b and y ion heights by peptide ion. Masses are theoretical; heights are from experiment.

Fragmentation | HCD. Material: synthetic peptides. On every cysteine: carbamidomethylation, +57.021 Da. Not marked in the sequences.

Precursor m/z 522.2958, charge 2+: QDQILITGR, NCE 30
mz 175.12 abund 5 [y1]
mz 232.14 abund 10 [y2]
mz 244.09 abund 18 [b2]
mz 333.19 abund 45 [y3]
mz 372.15 abund 19 [b3]
mz 446.27 abund 63 [y4]
mz 485.24 abund 5 [b4]
mz 559.36 abund 100 [y5]
mz 598.32 abund 2 [b5]
mz 672.44 abund 36 [y6]
mz 800.50 abund 27 [y7]
mz 915.53 abund 11 [y8]

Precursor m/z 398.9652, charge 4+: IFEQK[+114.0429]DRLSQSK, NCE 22
mz 234.14 abund 1 [y2]
mz 261.16 abund 7 [b2]
mz 359.20 abund 1 [y8+++]
mz 359.71 abund 3 [y6++]
mz 380.70 abund 3 [b5++]
mz 390.20 abund 2 [b3]
mz 401.89 abund 2 [y9+++]
mz 417.23 abund 14 [y7++]
mz 444.90 abund 7 [y10+++]
mz 449.24 abund 1 [y4]
mz 493.92 abund 100 [y11+++]
mz 538.30 abund 11 [y8++]
mz 602.33 abund 25 [y9++]
mz 666.85 abund 11 [y10++]

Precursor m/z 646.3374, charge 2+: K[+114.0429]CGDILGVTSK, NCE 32
mz 147.11 abund 28 [y1]
mz 234.14 abund 34 [y2]
mz 335.19 abund 67 [y3]
mz 403.18 abund 18 [b2]
mz 434.26 abund 12 [y4]
mz 460.20 abund 3 [b3]
mz 491.28 abund 52 [y5]
mz 525.27 abund 3 [y10++]
mz 575.22 abund 12 [b4]
mz 604.37 abund 28 [y6]
mz 688.31 abund 17 [b5]
mz 717.45 abund 23 [y7]
mz 801.39 abund 16 [b6]
mz 832.48 abund 12 [y8]
mz 858.41 abund 16 [b7]
mz 889.50 abund 100 [y9]
mz 957.48 abund 20 [b8]
mz 1049.53 abund 83 [y10]
mz 1058.53 abund 5 [b9]

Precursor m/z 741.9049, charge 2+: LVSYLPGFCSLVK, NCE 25
mz 147.11 abund 1 [y1]
mz 213.16 abund 16 [b2]
mz 300.19 abund 7 [b3]
mz 454.24 abund 10 [y8++]
mz 463.26 abund 13 [b4]
mz 510.78 abund 4 [y9++]
mz 576.34 abund 13 [b5]
mz 606.33 abund 2 [y5]
mz 810.42 abund 3 [y7]
mz 907.47 abund 100 [y8]
mz 1020.55 abund 11 [y9]
mz 1183.62 abund 4 [y10]
mz 1270.65 abund 19 [y11]

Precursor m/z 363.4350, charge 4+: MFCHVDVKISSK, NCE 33
mz 147.11 abund 54 [y1]
mz 217.63 abund 2 [y4++]
mz 234.14 abund 53 [y2]
mz 279.12 abund 2 [b2]
mz 281.68 abund 7 [y5++]
mz 321.18 abund 100 [y3]
mz 331.22 abund 23 [y6++]
mz 388.73 abund 4 [y7++]
mz 391.54 abund 2 [y10+++]
mz 434.26 abund 84 [y4]
mz 438.26 abund 8 [y8++]
mz 506.79 abund 19 [y9++]
mz 562.36 abund 42 [y5]
mz 576.21 abund 2 [b4]
mz 586.81 abund 9 [y10++]
mz 661.42 abund 8 [y6]
mz 776.45 abund 14 [y7]
mz 790.30 abund 3 [b6]
mz 875.52 abund 10 [y8]

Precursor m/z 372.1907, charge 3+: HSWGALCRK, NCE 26
mz 147.11 abund 18 [y1]
mz 225.10 abund 20 [b2]
mz 232.13 abund 8 [y3++]
mz 288.67 abund 27 [y4++]
mz 303.21 abund 9 [y2]
mz 324.19 abund 11 [y5++]
mz 352.70 abund 20 [y6++]
mz 411.18 abund 3 [b3]
mz 445.74 abund 15 [y7++]
mz 463.24 abund 100 [y3]
mz 468.20 abund 41 [b4]
mz 484.73 abund 15 [b8++]
mz 489.25 abund 37 [y8++]
mz 539.24 abund 57 [b5]
mz 576.33 abund 62 [y4]
mz 647.37 abund 14 [y5]
mz 652.32 abund 2 [b6]
mz 704.39 abund 47 [y6]

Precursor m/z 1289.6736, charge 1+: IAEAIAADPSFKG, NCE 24
mz 385.21 abund 3 [b4]
mz 498.29 abund 5 [b5]
mz 535.29 abund 100 [y5]
mz 569.33 abund 4 [b6]
mz 640.37 abund 4 [b7]
mz 650.31 abund 12 [y6]
mz 721.35 abund 8 [y7]
mz 755.39 abund 19 [b8]
mz 792.39 abund 9 [y8]
mz 905.47 abund 3 [y9]
mz 939.48 abund 2 [b10]
mz 976.51 abund 5 [y10]
mz 1086.55 abund 5 [b11]
mz 1214.64 abund 9 [b12]

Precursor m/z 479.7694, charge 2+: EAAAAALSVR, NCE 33
mz 175.12 abund 31 [y1]
mz 201.09 abund 23 [b2]
mz 272.12 abund 14 [b3]
mz 274.19 abund 5 [y2]
mz 343.16 abund 3 [b4]
mz 361.22 abund 29 [y3]
mz 474.30 abund 39 [y4]
mz 545.34 abund 86 [y5]
mz 616.38 abund 100 [y6]
mz 687.41 abund 52 [y7]
mz 758.45 abund 55 [y8]
mz 829.49 abund 3 [y9]

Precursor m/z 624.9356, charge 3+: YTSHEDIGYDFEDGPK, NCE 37
mz 147.11 abund 12 [y1]
mz 244.17 abund 32 [y2]
mz 265.12 abund 2 [b2]
mz 301.19 abund 100 [y3]
mz 367.14 abund 8 [b6++]
mz 416.21 abund 37 [y4]
mz 489.21 abund 8 [b4]
mz 545.26 abund 35 [y5]
mz 591.24 abund 1 [b10++]
mz 618.25 abund 13 [b5]
mz 692.33 abund 51 [y6]
mz 733.28 abund 51 [b6]
mz 761.33 abund 2 [y13++]
mz 807.35 abund 72 [y7]
mz 846.36 abund 9 [b7]
mz 903.38 abund 24 [b8]
mz 970.42 abund 14 [y8]
mz 1027.44 abund 21 [y9]
mz 1066.45 abund 1 [b9]
mz 1181.47 abund 2 [b10]
mz 1255.55 abund 2 [y11]

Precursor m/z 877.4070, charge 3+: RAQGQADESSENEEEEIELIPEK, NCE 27
mz 147.11 abund 8 [y1]
mz 276.16 abund 3 [y2]
mz 356.20 abund 2 [b3]
mz 373.21 abund 100 [y3]
mz 486.29 abund 12 [y4]
mz 541.28 abund 2 [b5]
mz 599.38 abund 5 [y5]
mz 612.32 abund 2 [b6]
mz 701.80 abund 6 [b13++]
mz 727.35 abund 6 [b7]
mz 728.42 abund 9 [y6]
mz 766.32 abund 3 [b14++]
mz 830.84 abund 4 [b15++]
mz 841.50 abund 3 [y7]
mz 856.39 abund 13 [b8]
mz 895.36 abund 21 [b16++]
mz 943.42 abund 11 [b9]
mz 951.90 abund 12 [b17++]
mz 970.55 abund 8 [y8]
mz 1016.42 abund 25 [b18++]
mz 1030.45 abund 6 [b10]
mz 1072.96 abund 8 [b19++]
mz 1099.59 abund 10 [y9]
mz 1159.50 abund 10 [b11]
mz 1228.63 abund 8 [y10]
mz 1402.58 abund 3 [b13]

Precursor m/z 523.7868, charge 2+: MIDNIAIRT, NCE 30
mz 120.07 abund 9 [y1]
mz 245.13 abund 19 [b2]
mz 276.17 abund 11 [y2]
mz 360.16 abund 6 [b3]
mz 389.25 abund 10 [y3]
mz 460.29 abund 46 [y4]
mz 474.20 abund 8 [b4]
mz 573.37 abund 10 [y5]
mz 587.29 abund 4 [b5]
mz 687.41 abund 23 [y6]
mz 802.44 abund 100 [y7]
mz 915.53 abund 14 [y8]

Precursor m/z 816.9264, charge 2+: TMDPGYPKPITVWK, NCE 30
mz 147.11 abund 12 [y1]
mz 233.10 abund 6 [b2]
mz 333.19 abund 21 [y2]
mz 348.12 abund 10 [b3]
mz 432.26 abund 2 [y3]
mz 502.20 abund 2 [b5]
mz 533.31 abund 2 [y4]
mz 566.33 abund 2 [y9++]
mz 594.84 abund 3 [y10++]
mz 643.37 abund 100 [y11++]
mz 665.26 abund 14 [b6]
mz 700.88 abund 6 [y12++]
mz 743.45 abund 15 [y6]
mz 968.59 abund 39 [y8]
mz 1131.66 abund 3 [y9]
mz 1188.68 abund 2 [y10]
mz 1285.73 abund 10 [y11]
mz 1300.66 abund 6 [b12]
mz 1400.76 abund 3 [y12]

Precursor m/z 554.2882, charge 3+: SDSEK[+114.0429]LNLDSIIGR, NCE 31
mz 175.12 abund 7 [y1]
mz 203.07 abund 37 [b2]
mz 229.66 abund 2 [y4++]
mz 232.14 abund 26 [y2]
mz 290.10 abund 6 [b3]
mz 345.22 abund 64 [y3]
mz 419.14 abund 4 [b4]
mz 444.71 abund 3 [b7++]
mz 458.31 abund 27 [y4]
mz 501.25 abund 3 [b8++]
mz 545.34 abund 89 [y5]
mz 558.76 abund 1 [b9++]
mz 621.86 abund 12 [y10++]
mz 660.37 abund 100 [y6]
mz 661.28 abund 7 [b5]
mz 729.90 abund 10 [y12++]
mz 773.45 abund 26 [y7]
mz 774.36 abund 11 [b6]
mz 787.41 abund 1 [y13++]
mz 887.49 abund 24 [y8]
mz 888.41 abund 17 [b7]
mz 1000.58 abund 11 [y9]
mz 1116.52 abund 2 [b9]
mz 1203.55 abund 3 [b10]

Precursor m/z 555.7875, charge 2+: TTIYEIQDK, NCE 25
mz 147.11 abund 2 [y1]
mz 203.10 abund 49 [b2]
mz 262.14 abund 5 [y2]
mz 316.19 abund 8 [b3]
mz 390.20 abund 7 [y3]
mz 398.20 abund 2 [y6++]
mz 454.74 abund 19 [y7++]
mz 479.25 abund 2 [b4]
mz 503.28 abund 13 [y4]
mz 505.26 abund 3 [y8++]
mz 608.29 abund 2 [b5]
mz 632.33 abund 29 [y5]
mz 795.39 abund 100 [y6]
mz 908.47 abund 76 [y7]
mz 964.46 abund 2 [b8]
mz 1009.52 abund 4 [y8]